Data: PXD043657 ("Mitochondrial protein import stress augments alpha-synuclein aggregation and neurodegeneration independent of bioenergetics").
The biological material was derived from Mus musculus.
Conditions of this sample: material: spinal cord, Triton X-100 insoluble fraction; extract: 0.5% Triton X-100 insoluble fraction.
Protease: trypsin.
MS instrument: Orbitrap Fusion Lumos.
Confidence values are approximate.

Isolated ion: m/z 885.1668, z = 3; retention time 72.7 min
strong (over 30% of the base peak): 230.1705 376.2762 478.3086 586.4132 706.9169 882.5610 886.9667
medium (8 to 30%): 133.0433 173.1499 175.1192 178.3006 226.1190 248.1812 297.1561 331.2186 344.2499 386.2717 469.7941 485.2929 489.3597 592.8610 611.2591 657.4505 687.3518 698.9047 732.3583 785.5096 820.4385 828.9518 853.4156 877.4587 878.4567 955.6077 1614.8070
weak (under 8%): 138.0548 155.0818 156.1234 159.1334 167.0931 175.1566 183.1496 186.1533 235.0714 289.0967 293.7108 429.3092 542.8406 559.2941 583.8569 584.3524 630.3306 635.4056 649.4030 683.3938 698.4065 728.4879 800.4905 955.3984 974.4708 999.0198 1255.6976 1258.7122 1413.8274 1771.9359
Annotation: y_1 at 376.28 | y_2 at 489.36 | y_3 at 586.41 | y_3(2+) at 293.71 | y_4 at 657.45 | y_5 at 728.49 | y_6 at 785.51 | y_7 at 882.56 | b_1 at 386.27 | b_4 at 955.61 | b_4(2+) at 478.31 | b_6(2+) at 592.86 | b_7(2+) at 649.40 | b_8(2+) at 706.92 | b_10(2+) at 828.95 | b_11 at 1771.94 | b_14(2+) at 999.02 | b_4-NH3(2+) at 469.79 | b_6-H2O(2+) at 583.86 | b_6-NH3(2+) at 584.35 | b_8-NH3(2+) at 698.41 | b_10-NH3(2+) at 820.44 | b_11-H2O(2+) at 877.46 | int PG at 155.08 | int PGA at 226.12 | int PGAA at 297.16 | cleaved tag at 230.17
Peptide: [TMT6plex]-RK[TMT6plex]PDQTLDEDDPGAAPLK[TMT6plex] (99%)
Monoisotopic mass: 2652.4691 Da | Precursor error: +3.6 ppm | Matched intensity: 62% | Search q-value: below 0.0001 | Protein match: Basigin (Bsg, P18572) | Position in protein: 353-370 | Taxon: Mus musculus | Neutral mass: 2652.479 Da